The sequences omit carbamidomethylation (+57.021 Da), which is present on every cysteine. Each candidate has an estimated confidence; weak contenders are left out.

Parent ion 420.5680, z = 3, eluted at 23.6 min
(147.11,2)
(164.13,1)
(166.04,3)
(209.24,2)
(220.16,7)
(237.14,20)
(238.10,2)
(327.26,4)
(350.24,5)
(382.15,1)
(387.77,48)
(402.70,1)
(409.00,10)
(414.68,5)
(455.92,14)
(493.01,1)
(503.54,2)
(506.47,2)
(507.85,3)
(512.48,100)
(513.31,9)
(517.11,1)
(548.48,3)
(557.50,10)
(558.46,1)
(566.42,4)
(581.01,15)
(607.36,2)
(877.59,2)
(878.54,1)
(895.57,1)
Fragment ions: [(209.24, "a2"), (237.14, "b2"), (327.26, "b5++"), (350.24, "b3"), (387.77, "y9+++"), (414.68, "p-H2O+++"), (455.92, "y7++"), (512.48, "y8++"), (548.48, "b9-H2O++"), (557.50, "b9++"), (581.01, "y9++"), (607.36, "y5")]
Putative peptide: VHLFRPFSEK [99%]
Modified residues: none
Theoretical neutral mass: 1258.6822 Da
Error: -0.1 ppm
Bonds covered: 5 of 9
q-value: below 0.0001
Observed mass: 1258.682 Da
Residues the ladder does not order: F4-R5, P6-E9

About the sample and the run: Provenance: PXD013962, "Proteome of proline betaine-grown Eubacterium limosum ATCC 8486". The sample analysed here came from Eubacterium limosum. The enzyme used for digestion was trypsin. Acquired on Orbitrap Fusion. Fragments were measured at unit resolution, so match them within 0.5 m/z.